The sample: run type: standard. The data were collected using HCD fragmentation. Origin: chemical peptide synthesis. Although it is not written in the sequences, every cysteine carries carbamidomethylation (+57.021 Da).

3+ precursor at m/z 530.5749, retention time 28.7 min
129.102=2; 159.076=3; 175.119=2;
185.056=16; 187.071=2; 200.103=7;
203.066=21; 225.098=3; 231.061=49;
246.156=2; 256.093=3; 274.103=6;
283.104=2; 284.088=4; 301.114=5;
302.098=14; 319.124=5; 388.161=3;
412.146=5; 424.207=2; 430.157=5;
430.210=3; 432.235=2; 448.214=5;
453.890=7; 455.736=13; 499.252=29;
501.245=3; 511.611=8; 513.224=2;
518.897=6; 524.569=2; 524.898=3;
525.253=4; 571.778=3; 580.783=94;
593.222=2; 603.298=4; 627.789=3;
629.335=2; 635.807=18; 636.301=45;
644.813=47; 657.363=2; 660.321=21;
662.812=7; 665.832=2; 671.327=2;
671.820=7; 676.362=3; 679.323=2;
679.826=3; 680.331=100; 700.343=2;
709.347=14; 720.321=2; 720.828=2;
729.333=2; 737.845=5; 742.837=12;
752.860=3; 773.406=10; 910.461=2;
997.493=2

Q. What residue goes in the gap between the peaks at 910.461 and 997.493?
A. Here the gap is 87.032, a match for serine (S) with its residue mass of 87.032.

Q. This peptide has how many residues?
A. Length: 14 residues.

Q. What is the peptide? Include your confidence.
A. DDAQYSHLGGNWAR
Posterior probability: 0.99

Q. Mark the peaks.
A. internal DA-CO at 159.076; y1 at 175.119; internal DA at 187.071; internal AQ at 200.103; a2 at 203.066; internal SH at 225.098; b2 at 231.061; y2 at 246.156; a3 at 274.103; b3-H2O at 284.088; b3 at 302.098; internal YSH at 388.161; b4-H2O at 412.146; b4 at 430.157; y11+++ at 430.210; y3 at 432.235; y12+++ at 453.890; y8++ at 455.736; y9++ at 499.252; internal YSHL at 501.245; parent-H2O+++ at 524.569; parent-NH3+++ at 524.898; y10-H2O++ at 571.778; y10++ at 580.783; b5 at 593.222; y5 at 603.298; y11-H2O++ at 635.807; y11-NH3++ at 636.301; y11++ at 644.813; y6 at 660.321; y12-H2O++ at 671.327; y12-NH3++ at 671.820; y12++ at 680.331; y13-NH3++ at 729.333; y13++ at 737.845; y7 at 773.406; y8 at 910.461; y9 at 997.493